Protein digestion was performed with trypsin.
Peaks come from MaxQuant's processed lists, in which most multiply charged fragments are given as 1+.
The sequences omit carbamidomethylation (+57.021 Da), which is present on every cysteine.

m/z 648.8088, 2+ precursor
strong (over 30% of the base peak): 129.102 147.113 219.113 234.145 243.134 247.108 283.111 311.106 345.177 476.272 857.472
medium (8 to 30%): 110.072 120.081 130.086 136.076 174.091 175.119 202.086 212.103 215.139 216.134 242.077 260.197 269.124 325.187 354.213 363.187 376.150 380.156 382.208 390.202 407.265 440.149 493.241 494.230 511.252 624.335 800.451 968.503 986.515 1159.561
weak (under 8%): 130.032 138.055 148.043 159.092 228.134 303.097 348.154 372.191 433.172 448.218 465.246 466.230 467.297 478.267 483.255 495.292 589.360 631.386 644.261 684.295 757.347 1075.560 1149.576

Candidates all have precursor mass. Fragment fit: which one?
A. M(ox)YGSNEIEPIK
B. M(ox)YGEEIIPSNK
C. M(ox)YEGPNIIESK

(C)
Matched b and y ions stand at 6 for A, 6 for B and 11 for C.

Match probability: 99%
Explained peaks:
129.102: y1-18
130.086: y1-17
136.076: imm(Y)
147.113: y1
212.103: internal PN
215.139: internal IE-28
216.134: y2-18
228.134: internal NI
234.145: y2
243.134: internal IE
247.108: b2-64
269.124: internal GPN
283.111: a2
311.106: b2
325.187: internal PNI
345.177: y3-18
363.187: y3
376.150: b3-64
382.208: internal GPNI
433.172: b4-64
440.149: b3
476.272: y4
589.360: y5
757.347: b7-64
800.451: y7
857.472: y8
968.503: y9-18
986.515: y9
1149.576: y10